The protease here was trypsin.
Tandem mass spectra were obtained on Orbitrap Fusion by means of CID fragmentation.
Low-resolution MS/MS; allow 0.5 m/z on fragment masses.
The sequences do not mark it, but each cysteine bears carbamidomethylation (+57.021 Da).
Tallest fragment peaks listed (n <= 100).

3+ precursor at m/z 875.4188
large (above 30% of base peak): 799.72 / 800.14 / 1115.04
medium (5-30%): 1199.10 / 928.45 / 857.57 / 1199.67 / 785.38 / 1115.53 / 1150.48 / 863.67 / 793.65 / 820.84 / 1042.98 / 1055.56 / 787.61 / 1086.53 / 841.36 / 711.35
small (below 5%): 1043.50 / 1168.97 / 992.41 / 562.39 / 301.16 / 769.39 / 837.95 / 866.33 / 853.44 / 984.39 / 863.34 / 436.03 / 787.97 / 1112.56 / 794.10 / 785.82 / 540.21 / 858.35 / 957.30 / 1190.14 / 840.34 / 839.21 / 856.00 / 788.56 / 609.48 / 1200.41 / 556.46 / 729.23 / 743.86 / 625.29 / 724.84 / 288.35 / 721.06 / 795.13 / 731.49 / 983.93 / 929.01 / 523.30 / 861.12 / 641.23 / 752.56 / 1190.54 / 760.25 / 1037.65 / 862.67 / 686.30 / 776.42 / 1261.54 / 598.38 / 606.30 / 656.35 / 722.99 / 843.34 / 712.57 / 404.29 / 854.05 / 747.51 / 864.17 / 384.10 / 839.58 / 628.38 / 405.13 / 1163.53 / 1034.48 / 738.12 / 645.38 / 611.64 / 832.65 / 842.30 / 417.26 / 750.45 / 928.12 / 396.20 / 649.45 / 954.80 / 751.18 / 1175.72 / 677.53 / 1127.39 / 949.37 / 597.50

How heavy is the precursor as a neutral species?
2623.235 Da, where the mass equals 3 times (m/z − 1.00728).

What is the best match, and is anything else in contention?
LNPAGSTQTNAPTASTGVDSEHAELR
Estimated confidence: almost certain
Not ruled out: none

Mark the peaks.
799.72  y24+++
1115.04  y22++
1199.10  y24++
928.45  y18++
785.38  y15++ or b17++
1042.98  y20++
1086.53  y21++
841.36  y7
769.39  b8
853.44  b9-NH3
984.39  b10
1112.56  y10
540.21  b6
625.29  y5
288.35  y2
641.23  b7
686.30  y13++
842.30  y7 iso1

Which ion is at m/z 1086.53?
The peak at m/z 1086.53 belongs to y21++, i.e. the last 21 residues (STQTNAPTASTGVDSEHAELR), charge 2+.